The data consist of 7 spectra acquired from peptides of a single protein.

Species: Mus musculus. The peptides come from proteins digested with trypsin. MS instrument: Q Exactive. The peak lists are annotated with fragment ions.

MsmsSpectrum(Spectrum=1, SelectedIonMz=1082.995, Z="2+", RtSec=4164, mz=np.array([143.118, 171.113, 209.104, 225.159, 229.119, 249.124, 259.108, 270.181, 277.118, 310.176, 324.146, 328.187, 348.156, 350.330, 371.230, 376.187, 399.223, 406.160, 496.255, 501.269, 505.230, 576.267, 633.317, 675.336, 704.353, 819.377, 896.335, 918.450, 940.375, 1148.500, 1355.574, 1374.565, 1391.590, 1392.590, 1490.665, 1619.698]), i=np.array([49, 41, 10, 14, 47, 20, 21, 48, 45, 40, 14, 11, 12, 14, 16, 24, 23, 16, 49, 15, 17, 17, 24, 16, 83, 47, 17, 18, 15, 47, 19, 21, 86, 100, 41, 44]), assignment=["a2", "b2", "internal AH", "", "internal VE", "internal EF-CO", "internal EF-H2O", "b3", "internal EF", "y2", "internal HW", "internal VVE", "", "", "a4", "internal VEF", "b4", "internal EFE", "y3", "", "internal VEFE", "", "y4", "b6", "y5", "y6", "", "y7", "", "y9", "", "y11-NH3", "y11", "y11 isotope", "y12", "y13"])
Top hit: AVVEFEVNEDDVDAHWYK
Probability correct: 99%

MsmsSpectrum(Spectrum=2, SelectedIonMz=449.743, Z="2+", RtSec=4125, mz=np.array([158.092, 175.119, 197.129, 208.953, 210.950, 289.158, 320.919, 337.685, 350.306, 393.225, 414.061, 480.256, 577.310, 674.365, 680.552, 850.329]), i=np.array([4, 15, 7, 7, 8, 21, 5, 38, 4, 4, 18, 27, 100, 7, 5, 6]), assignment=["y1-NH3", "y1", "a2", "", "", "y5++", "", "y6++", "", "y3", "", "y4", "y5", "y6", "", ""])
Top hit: (pyro)-QLPPSFAR
Probability correct: 99%

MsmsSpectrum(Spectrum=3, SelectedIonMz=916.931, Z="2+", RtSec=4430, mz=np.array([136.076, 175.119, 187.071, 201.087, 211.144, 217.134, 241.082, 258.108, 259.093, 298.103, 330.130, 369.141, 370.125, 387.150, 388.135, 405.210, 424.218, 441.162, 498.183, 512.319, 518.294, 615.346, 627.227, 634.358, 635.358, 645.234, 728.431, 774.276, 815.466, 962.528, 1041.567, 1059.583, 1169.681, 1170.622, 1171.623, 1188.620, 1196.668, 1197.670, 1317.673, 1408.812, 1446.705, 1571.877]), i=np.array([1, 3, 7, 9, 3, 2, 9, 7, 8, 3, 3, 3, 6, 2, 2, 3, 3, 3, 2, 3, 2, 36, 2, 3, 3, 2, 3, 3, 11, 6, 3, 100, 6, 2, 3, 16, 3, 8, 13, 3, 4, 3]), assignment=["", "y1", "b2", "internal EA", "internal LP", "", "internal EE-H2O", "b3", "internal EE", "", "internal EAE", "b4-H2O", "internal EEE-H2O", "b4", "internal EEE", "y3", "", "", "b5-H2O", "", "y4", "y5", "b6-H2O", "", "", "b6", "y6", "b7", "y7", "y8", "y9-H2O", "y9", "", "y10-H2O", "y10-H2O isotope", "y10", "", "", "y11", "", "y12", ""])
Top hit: GEAEEEEPFSLPLTER
Probability correct: 99%

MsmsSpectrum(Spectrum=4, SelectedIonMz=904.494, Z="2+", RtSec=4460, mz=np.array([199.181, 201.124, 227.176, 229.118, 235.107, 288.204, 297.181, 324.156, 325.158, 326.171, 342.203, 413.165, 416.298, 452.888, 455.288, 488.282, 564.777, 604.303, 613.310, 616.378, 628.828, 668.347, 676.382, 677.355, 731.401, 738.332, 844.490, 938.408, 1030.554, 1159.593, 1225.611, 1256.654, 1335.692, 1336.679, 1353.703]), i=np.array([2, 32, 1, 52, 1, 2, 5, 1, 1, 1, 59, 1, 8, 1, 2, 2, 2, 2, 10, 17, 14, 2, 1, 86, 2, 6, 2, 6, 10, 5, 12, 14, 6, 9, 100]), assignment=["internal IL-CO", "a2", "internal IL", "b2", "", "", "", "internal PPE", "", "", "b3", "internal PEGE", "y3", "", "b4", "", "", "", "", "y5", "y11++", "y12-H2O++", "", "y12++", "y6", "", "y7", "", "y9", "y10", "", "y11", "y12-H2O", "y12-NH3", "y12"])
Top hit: DILIPPEGELDAELRK
Probability correct: 99%

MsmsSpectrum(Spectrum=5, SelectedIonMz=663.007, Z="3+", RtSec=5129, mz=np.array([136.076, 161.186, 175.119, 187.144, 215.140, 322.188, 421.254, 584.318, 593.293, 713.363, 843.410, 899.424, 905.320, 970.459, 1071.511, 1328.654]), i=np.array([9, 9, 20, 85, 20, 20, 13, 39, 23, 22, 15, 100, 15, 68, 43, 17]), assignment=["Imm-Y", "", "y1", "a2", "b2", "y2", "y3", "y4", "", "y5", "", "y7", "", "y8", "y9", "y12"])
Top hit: TLETTISGLTAGEEYVFR
Probability correct: 99%

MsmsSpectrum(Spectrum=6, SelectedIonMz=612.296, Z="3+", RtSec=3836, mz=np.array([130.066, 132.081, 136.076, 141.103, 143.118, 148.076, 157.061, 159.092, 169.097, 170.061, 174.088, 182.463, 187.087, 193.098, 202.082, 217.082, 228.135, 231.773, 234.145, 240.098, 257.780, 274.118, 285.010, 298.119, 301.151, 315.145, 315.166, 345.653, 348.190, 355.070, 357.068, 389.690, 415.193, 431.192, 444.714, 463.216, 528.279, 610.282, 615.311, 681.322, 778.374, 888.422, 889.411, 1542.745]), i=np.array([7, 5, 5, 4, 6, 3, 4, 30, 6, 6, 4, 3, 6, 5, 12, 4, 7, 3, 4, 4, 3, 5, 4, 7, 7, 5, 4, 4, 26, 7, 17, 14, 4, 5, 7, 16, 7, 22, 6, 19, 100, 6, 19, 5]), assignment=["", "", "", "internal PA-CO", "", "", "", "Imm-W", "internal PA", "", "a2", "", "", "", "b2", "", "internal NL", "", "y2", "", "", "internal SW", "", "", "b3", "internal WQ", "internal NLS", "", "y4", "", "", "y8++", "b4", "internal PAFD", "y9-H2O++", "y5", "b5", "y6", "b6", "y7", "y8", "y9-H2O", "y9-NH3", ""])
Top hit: NSVNLSWQQPAFDGGSK
Probability correct: 99%

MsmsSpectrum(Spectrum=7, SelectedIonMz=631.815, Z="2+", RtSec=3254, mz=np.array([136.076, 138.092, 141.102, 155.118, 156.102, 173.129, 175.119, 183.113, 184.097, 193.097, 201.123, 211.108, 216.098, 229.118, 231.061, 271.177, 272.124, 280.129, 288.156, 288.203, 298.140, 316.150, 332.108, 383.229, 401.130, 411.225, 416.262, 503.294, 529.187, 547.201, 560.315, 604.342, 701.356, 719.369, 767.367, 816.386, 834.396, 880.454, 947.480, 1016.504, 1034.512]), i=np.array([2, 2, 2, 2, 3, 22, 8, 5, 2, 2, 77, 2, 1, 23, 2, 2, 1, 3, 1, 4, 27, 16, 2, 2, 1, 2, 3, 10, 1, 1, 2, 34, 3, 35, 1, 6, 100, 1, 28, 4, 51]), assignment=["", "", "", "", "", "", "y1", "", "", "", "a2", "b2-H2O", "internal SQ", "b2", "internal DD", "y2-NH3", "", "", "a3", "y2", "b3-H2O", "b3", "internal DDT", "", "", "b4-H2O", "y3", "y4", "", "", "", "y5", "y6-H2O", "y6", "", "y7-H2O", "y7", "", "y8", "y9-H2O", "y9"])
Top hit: DLSIDDTSQIR
Probability correct: 99%

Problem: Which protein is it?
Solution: Titin (Ttn, A2ASS6).